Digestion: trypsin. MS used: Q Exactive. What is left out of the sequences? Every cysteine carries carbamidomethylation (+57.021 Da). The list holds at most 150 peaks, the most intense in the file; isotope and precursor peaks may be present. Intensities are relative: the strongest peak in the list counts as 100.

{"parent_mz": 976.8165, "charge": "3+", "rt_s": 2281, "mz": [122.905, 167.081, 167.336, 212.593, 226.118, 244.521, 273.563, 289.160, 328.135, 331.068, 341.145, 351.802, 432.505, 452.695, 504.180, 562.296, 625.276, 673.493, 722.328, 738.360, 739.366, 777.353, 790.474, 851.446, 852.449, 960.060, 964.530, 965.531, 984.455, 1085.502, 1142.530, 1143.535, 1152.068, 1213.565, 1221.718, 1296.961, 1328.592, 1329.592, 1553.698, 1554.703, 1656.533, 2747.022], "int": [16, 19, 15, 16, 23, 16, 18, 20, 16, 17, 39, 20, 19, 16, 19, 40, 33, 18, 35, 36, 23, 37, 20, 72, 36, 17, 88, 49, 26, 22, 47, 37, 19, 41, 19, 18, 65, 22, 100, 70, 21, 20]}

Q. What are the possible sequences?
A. LENHMLLLPSVQPQDAGTYVCTATNR
Chance of being right: 99%
Also possible: -

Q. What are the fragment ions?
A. y2 289.160, y5 562.296, y6 722.328, y8 984.455, y9 1085.502, y10 1142.530, y11 1213.565, y12 1328.592, y14 1553.698, y14²⁺ 777.353, b5 625.276, b6 738.360, b7 851.446, b8 964.530, int QP 226.118, int PQD 341.145, b6 isotope 739.366, b7 isotope 852.449, b8 isotope 965.531, y10 isotope 1143.535, y12 isotope 1329.592, y14 isotope 1554.703

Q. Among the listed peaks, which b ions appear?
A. b5, b6, b7 and b8.

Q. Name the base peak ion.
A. The peak at m/z 1553.698 is y14: the last 14 residues (PQDAGTYVCTATNR), charge 1+.